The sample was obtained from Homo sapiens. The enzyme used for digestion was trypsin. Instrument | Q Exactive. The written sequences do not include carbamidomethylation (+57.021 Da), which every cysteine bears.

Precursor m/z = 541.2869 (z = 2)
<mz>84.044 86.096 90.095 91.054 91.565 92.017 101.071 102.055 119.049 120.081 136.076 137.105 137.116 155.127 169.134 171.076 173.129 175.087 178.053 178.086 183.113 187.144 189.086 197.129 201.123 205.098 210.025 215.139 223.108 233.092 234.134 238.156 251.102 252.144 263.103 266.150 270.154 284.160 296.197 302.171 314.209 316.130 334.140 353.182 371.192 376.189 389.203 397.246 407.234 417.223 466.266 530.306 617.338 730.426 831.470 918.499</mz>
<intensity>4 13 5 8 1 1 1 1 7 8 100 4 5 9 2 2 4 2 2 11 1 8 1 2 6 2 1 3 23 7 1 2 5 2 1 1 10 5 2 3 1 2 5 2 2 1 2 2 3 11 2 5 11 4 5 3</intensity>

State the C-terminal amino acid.
Lysine, i.e. K.

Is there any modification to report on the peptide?
Yes. Reportable: a heavy SILAC label on K9.

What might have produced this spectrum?
1. YSTLSLFDK[Label:13C(6)15N(2)] [99%]

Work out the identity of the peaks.
86.096 is immonium L/I, 120.081 is immonium F, 136.076 is immonium Y, 137.116 is y1-18, 155.127 is y1, 171.076 is ST-18 internal, 173.129 is LS-28 internal, 183.113 is LS-18 internal, 187.144 is TL-28 internal, 189.086 is ST internal, 197.129 is TL-18 internal, 201.123 is LS internal, 215.139 is TL internal, 223.108 is a2, 233.092 is b2-18, 251.102 is b2, 252.144 is y2-18, 263.103 is FD internal, 270.154 is y2, 284.160 is STL-18 internal, 296.197 is LSL-18 internal, 302.171 is STL internal, 314.209 is LSL internal, 334.140 is b3-18, 376.189 is LFD internal, 389.203 is STLS internal, 407.234 is y7-18(2+), 417.223 is y3, 530.306 is y4, 617.338 is y5, 730.426 is y6, 831.470 is y7, 918.499 is y8

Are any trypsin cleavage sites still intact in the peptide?
None.

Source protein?
Protein PRRC2B (PRRC2B, Q5JSZ5), residues 18 to 26.

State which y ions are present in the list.
y1, y2, y3, y4, y5, y6, y7 and y8.